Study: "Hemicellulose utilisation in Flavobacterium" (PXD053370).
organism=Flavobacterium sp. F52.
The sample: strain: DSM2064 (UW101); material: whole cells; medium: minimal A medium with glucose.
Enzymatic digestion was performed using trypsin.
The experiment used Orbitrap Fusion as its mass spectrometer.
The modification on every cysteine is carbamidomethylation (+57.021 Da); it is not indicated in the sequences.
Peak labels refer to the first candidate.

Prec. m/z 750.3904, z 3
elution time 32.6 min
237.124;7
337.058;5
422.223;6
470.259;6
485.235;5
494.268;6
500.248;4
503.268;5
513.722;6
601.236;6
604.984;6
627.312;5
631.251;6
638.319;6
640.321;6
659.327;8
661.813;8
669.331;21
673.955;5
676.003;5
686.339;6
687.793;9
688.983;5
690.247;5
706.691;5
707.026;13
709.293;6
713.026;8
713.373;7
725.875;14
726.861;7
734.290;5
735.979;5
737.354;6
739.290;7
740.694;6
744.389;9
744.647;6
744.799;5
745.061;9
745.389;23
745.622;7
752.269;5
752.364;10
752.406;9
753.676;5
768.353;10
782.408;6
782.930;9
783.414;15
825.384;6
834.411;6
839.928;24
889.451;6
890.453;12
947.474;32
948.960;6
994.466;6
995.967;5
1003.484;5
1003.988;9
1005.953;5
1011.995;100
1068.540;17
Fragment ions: 494.268 (y4), 737.354 (y7), 834.411 (y8), 669.331 (y12^2), 725.875 (y13^2), 782.408 (y14^2), 839.928 (y15^2), 890.453 (y16^2), 947.474 (y17^2), 1011.995 (y18^2), 1068.540 (y19^2), 470.259 (b4), 686.339 (b6), 1003.484 (y18-NH3^2), 744.389 (parent-H2O^3), 1003.988 (y18-NH3^2+i)
Best candidate: IIENTDLIRPYSPGADVGYR
ID confidence: very high
Alternatives: none close
Mods: none; Calculated monoisotopic mass: 2248.1488 Da; Matched intensity: 46%; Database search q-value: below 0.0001; Precursor neutral mass: 2248.149 Da